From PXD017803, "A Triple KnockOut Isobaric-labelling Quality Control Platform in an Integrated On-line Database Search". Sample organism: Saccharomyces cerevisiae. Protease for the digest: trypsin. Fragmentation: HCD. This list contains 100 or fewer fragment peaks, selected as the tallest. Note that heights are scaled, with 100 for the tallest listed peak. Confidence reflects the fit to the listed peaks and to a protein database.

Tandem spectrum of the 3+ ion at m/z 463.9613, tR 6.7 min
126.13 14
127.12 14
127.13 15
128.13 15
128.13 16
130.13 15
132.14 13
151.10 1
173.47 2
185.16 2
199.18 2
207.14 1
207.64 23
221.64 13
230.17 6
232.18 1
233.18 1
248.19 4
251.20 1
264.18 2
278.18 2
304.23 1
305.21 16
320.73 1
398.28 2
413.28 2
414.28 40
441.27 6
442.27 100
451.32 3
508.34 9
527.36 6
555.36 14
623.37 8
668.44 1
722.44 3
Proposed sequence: [+304.2054]-HIIVDGK[+304.2054] - 99%
Mods: an iTRAQ 8-plex tag on the N-terminus and an iTRAQ 8-plex tag on K7; Elemental formula: C49[13C]14H108N16[15N]2O16; Mass error: +1.4 ppm; Cleavages seen: 6 of 6; Protein: Glyceraldehyde-3-phosphate dehydrogenase 3 (TDH3, P00359); Order taken from the database: none
Annotated peaks: y1 451.32, y2 508.34, y3 623.37, y4 722.44, b1 442.27, b1++ 221.64, b2 555.36, b2++ 278.18, b3 668.44, a1 414.28, a2 527.36, int IIVD 441.27, tag ion 305.21